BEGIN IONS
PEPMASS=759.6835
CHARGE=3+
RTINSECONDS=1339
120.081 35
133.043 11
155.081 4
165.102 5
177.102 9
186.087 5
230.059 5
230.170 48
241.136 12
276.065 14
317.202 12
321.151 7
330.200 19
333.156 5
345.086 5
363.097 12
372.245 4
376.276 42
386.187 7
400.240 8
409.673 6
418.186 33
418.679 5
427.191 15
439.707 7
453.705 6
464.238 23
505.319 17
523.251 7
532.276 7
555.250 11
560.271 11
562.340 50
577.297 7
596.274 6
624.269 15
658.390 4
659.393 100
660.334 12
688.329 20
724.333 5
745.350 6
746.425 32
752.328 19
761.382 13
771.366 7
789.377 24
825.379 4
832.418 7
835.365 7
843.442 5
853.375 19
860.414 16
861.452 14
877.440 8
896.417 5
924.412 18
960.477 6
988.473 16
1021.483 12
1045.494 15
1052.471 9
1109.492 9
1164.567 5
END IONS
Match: [TMT6plex]-SM[Oxidation]C[Carbamidomethyl]QTAQGFC[Carbamidomethyl]DSPGEK[TMT6plex]
How sure: 99%
Mods: a TMT 6/10/11-plex tag on the N-terminus, oxidation on M2, carbamidomethylation on C3, carbamidomethylation on C10 and a TMT 6/10/11-plex tag on K16; Chemical formula: C87[13C]8H151N23[15N]2O33S3; Precursor error: +0.4 ppm; Explained intensity: 76%; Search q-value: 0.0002; From protein: Vacuolar protein sorting-associated protein 51 homolog (Vps51, A6HZC7); Protein positions: 500-515; Residues the ladder does not order: none
Ion assignments:
* 120.08 = imm(F)
* 133.04 = imm(C(cam))
* 155.08 = internal PG
* 186.09 = internal QG
* 230.17 = tag ion
* 276.07 = internal C[Carbamidomethyl]D
* 317.20 = b1
* 330.20 = y4(2+)
* 333.16 = internal QGF
* 345.09 = internal C[Carbamidomethyl]DS-H2O
* 363.10 = internal C[Carbamidomethyl]DS
* 376.28 = y1
* 400.24 = b2-CH4SO
* 464.24 = b2
* 505.32 = y2
* 560.27 = b3-CH4SO
* 562.34 = y3
* 596.27 = a3
* 624.27 = b3
* 659.39 = y4
* 688.33 = b4-CH4SO
* 724.33 = a4
* 746.43 = y5
* 752.33 = b4
* 789.38 = b5-CH4SO
* 825.38 = a5
* 835.37 = b5-H2O
* 843.44 = y6-H2O
* 853.38 = b5
* 860.41 = b6-CH4SO
* 861.45 = y6
* 896.42 = a6
* 924.41 = b6
* 988.47 = b7-CH4SO
* 1021.48 = y7
* 1045.49 = b8-CH4SO
* 1052.47 = b7
* 1109.49 = b8

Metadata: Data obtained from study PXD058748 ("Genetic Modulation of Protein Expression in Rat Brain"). The specimen is from Rattus norvegicus. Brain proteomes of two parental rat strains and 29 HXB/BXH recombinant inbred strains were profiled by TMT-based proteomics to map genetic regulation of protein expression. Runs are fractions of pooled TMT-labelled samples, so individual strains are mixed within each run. Experimental condition: material: whole brain. Digestion of the proteins employed trypsin. The fragmentation method was HCD, and the measurements were made on Orbitrap Fusion.